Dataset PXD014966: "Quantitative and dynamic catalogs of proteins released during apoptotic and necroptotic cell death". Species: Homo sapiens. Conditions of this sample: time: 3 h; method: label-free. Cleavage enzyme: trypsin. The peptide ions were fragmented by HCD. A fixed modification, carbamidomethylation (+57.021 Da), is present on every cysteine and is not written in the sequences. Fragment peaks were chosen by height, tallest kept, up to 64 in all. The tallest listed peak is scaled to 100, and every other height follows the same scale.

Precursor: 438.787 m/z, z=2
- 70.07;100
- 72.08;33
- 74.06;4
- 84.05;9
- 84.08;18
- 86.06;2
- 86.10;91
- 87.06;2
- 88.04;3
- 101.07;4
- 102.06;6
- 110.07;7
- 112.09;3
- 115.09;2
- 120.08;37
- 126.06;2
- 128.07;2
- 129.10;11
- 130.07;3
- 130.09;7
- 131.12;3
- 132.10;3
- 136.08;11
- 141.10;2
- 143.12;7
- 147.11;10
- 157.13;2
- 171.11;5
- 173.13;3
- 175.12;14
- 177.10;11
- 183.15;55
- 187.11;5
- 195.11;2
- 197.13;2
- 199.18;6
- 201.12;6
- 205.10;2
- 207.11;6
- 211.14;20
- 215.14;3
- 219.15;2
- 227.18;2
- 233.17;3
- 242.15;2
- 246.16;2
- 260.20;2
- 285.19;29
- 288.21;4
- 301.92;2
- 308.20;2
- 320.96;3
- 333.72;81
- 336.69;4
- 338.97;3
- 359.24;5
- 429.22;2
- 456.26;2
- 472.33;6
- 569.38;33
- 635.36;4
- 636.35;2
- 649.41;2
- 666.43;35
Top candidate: PLPPLLAR
Estimated probability: 99%
Modified residues: none
Chemical formula: C42H73N11O9
Matched intensity: 65%
Cleavages seen: 6 of 7
Measured neutral mass: 875.559 Da
Ions assigned: Imm-P (70.07), Imm-L/I (86.10), Imm-R-NH3 (112.09), y1 (175.12), a2 (183.15), internal PP (195.11), internal LL-CO (199.18), b2 (211.14), internal LL (227.18), y2 (246.16), y5++ (285.19), b3 (308.20), y6++ (333.72), y3 (359.24), y4 (472.33), y5 (569.38), y6-NH3 (649.41), y6 (666.43)